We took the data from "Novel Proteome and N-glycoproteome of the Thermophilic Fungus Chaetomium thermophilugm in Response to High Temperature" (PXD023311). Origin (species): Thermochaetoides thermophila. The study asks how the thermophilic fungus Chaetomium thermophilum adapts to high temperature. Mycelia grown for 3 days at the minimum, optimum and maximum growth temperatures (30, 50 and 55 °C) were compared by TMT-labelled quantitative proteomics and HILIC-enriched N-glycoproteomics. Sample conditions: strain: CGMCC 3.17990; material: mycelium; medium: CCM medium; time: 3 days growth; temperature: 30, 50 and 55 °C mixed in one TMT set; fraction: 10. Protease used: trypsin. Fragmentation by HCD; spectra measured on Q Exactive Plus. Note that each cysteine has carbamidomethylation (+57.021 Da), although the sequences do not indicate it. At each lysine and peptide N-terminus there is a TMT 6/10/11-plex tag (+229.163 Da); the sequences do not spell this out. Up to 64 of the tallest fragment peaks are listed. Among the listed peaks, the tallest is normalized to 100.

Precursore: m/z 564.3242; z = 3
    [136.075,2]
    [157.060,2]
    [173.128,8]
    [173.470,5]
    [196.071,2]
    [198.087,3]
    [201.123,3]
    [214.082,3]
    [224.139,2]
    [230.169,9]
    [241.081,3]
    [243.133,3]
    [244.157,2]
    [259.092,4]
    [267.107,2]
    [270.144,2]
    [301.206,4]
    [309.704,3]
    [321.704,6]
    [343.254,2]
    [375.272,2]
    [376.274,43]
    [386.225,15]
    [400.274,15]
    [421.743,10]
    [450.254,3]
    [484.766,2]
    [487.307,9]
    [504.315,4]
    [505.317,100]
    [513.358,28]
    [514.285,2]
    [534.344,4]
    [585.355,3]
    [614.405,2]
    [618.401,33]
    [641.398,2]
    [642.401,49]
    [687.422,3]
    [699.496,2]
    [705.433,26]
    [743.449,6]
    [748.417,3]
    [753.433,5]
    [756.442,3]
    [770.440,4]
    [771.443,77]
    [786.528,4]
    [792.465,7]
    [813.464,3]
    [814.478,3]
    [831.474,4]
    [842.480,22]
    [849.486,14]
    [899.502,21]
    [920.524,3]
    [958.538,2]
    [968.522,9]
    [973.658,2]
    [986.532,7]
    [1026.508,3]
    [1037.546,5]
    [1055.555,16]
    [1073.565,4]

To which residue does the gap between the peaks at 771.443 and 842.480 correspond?
Delta = 71.037; match: alanine (A) (residue mass 71.037).

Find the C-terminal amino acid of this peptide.
K = lysine.

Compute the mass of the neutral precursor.
Neutral mass = 3 × (m/z − 1.00728) = 1689.951 Da.

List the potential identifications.
AVLEEAGSSLEK 99%

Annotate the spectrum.
376.27 y1 | 505.32 y2 | 618.40 y3 | 309.70 y3 2+ | 705.43 y4 | 792.47 y5 | 849.49 y6 | 920.52 y7 | 301.21 b1 | 400.27 b2 | 513.36 b3 | 642.40 b4 | 771.44 b5 | 842.48 b6 | 899.50 b7 | 986.53 b8 | 1073.57 b9 | 487.31 y2-H2O | 244.16 y2-H2O 2+ | 687.42 y4-H2O | 831.47 y6-H2O | 753.43 b5-H2O | 968.52 b8-H2O | 1055.56 b9-H2O | 614.41 a4 | 743.45 a5 | 958.54 a8 | 173.13 SL-CO internal | 201.12 SL internal | 241.08 EE-H2O internal | 243.13 LE internal | 259.09 EE internal | 230.17 tag ion

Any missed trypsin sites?
No missed cleavages.

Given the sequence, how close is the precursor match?
The computed m/z is 564.3258; the error is therefore -2.8 ppm.